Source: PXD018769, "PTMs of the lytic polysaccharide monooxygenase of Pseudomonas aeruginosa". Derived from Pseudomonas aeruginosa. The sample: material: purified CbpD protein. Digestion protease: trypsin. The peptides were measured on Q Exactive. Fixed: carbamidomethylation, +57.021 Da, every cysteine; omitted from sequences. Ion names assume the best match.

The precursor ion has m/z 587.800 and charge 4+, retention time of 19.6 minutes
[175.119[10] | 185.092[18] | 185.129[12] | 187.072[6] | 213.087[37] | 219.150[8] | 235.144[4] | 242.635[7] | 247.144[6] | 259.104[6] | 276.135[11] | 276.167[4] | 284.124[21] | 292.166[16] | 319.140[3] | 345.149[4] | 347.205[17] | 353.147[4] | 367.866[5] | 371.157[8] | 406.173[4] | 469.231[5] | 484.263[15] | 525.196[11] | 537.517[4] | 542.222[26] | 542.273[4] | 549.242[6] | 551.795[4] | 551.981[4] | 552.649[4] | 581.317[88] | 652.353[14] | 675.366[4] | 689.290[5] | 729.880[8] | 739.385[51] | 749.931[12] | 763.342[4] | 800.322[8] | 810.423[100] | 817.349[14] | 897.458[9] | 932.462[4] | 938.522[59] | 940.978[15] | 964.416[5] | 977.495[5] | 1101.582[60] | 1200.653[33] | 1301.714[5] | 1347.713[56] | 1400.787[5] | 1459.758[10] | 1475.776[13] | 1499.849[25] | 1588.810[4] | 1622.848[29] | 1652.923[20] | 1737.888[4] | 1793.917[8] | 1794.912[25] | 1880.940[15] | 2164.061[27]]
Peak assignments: y1 (175.119) | y2 (276.167) | y3 (347.205) | y4 (484.263) | y4(2+) (242.635) | y5 (581.317) | y6 (652.353) | y7 (739.385) | y8 (810.423) | y9 (938.522) | y10 (1101.582) | y10(3+) (367.866) | y11 (1200.653) | y12 (1347.713) | y13 (1475.776) | y14 (1622.848) | y16 (1793.917) | y16(2+) (897.458) | y17 (1880.940) | y17(2+) (940.978) | y20 (2164.061) | b2 (185.129) | y13-NH3(2+) (729.880) | y17-NH3(2+) (932.462) | internal PD-CO (185.092) | internal DA (187.072) | internal PD (213.087) | internal FV-CO (219.150) | internal FV (247.144) | internal SGN (259.104) | internal FQ (276.135) | internal APD (284.124) | internal YK (292.166) | internal GNF (319.140) | internal PDAS (371.157) | internal SGNF (406.173) | internal PDASGN (542.222)
Match: IAPDASGNFQFVYKASAPHATR, probability 0.99
Modified residues: none
Calculated monoisotopic mass: 2347.1709 Da
Explained intensity: 80%
Protein's organism: Pseudomonas aeruginosa
Observed mass: 2347.171 Da
Termini: one end was not made by the enzyme
Residues whose order the peaks leave open: I1-A2, P3-A5, G7-N8